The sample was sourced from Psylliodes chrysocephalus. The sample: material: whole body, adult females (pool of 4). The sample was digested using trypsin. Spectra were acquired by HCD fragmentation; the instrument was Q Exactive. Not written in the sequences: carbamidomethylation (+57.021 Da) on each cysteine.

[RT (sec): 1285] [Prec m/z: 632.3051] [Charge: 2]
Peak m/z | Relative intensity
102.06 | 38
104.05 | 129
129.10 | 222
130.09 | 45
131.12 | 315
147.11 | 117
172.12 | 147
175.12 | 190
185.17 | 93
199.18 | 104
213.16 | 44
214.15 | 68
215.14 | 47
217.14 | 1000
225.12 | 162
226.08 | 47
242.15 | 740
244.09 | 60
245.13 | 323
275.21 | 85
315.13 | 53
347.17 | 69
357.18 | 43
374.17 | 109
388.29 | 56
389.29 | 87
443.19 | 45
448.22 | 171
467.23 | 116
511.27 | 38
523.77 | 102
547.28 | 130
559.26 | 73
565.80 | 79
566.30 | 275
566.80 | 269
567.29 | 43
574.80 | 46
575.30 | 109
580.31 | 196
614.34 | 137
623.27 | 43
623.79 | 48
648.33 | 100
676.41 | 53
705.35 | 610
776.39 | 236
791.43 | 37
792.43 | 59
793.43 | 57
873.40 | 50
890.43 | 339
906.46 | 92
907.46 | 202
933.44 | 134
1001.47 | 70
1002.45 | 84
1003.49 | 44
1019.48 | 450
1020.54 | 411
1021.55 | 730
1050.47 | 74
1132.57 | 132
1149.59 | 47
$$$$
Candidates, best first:
* MLENAGTVTGDR (secure, 99%)
Theoretical neutral mass: 1262.5925 Da; Intensity explained: 44%; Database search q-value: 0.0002; Species: Psylliodes chrysocephalus; Neutral mass: 1262.596 Da; Residues the ladder does not order: G10-D11
Labelled peaks: 175.12 is y1 | 347.17 is y3 | 448.22 is y4 | 547.28 is y5 | 648.33 is y6 | 705.35 is y7 | 776.39 is y8 | 890.43 is y9 | 1019.48 is y10 | 1132.57 is y11 | 245.13 is b2 | 374.17 is b3 | 559.26 is b5 | 873.40 is y9-NH3 | 1001.47 is y10-H2O | 1002.45 is y10-NH3 | 217.14 is a2 | 623.79 is precursor-NH3(2+) | 226.08 is int. EN-H2O | 244.09 is int. EN | 315.13 is int. ENA | 357.18 is int. LEN | 102.06 is imm(E) | 104.05 is imm(M)